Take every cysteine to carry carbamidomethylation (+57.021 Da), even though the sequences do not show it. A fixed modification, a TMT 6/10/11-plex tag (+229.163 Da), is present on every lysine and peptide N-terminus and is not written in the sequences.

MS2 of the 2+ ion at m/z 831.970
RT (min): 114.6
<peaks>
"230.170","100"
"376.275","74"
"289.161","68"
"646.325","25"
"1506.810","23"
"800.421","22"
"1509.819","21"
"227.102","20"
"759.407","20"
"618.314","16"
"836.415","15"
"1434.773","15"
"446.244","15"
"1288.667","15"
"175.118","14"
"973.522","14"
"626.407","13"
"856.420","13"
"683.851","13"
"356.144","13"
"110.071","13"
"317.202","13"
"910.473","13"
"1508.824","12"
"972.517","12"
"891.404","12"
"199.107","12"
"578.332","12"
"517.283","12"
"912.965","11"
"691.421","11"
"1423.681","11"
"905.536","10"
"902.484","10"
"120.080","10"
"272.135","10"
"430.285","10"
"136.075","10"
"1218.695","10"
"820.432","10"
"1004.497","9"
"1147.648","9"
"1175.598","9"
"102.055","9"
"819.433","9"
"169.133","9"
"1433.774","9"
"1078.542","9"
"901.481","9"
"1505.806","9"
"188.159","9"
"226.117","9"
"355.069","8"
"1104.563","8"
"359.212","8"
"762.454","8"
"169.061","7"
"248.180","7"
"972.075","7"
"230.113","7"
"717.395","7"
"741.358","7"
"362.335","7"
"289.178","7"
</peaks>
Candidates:
#1 SEAELAAALSDK (99%)
Modifications: only the fixed ones; Bonds covered: 9 of 11; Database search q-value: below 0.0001; Neutral mass: 1661.925 Da; Stretches of unproven order: S10-D11
What each peak is:
Imm-E	102.06
cleaved tag	230.17
b1	317.20
y1	376.28
b2	446.24
b3	517.28
y3	578.33
b4	646.33
y4	691.42
b5	759.41
y5	762.45
b7	901.48
b7 M+1	902.48
b8	972.52
b8 M+1	973.52

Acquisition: organism=Felis catus. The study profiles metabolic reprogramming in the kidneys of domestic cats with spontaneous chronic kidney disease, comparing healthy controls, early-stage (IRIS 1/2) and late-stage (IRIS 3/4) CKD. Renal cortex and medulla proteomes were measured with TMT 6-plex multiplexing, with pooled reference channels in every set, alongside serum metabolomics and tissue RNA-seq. Recorded for this sample: material: kidney cortex. Protease for the digest: trypsin. These spectra were measured on Orbitrap Fusion Lumos.